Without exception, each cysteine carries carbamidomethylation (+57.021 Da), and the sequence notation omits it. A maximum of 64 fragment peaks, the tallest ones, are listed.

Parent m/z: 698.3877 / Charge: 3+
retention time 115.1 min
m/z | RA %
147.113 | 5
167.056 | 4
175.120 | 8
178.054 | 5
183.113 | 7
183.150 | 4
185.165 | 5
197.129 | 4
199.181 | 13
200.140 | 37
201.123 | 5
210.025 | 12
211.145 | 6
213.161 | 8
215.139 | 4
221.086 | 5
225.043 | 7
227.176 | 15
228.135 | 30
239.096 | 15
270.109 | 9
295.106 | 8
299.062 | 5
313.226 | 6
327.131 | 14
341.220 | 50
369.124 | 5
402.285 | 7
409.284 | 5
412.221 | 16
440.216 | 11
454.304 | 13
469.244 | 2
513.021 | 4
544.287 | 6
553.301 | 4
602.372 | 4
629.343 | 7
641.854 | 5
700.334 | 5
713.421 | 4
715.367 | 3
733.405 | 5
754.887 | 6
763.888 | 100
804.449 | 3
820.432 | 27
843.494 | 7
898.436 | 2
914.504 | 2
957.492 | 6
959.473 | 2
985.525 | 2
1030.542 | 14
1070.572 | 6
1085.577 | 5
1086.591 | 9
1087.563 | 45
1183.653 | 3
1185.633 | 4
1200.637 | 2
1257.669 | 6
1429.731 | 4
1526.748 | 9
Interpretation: NLLLLPGDGIGPEAMAEVRK, confident
Molecular formula: C92H157N25O28S
Calculated mass: 2092.1351 Da
Intensity explained: 68%
Backbone bonds with an ion: 14 of 19
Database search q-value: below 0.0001
Order not shown by the fragments: N1-L2, G7-D8, P12-E13, A16-E17, V18-R19
Peak identities: 763.888 (y15++), 341.220 (b3), 1087.563 (y10), 200.140 (a2), 228.135 (b2), 820.432 (y16++), 227.176 (LL internal), 1030.542 (y9), 327.131 (PGDG internal), 199.181 (LL-CO internal), 454.304 (b4), 440.216 (PGDGI internal), 270.109 (PGD internal), 629.343 (y12++), 402.285 (y3), 1257.669 (y12), 754.887 (y15-H2O++), 544.287 (y10++), 211.145 (LP internal), 313.226 (a3), 733.405 (y6), 147.113 (y1), 183.150 (LP-CO internal), 1429.731 (y14), 602.372 (y5), 804.449 (y7), 715.367 (y14++), 1200.637 (y11)

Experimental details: Enzyme used for proteolysis: trypsin. Tandem mass spectra were obtained on Q Exactive.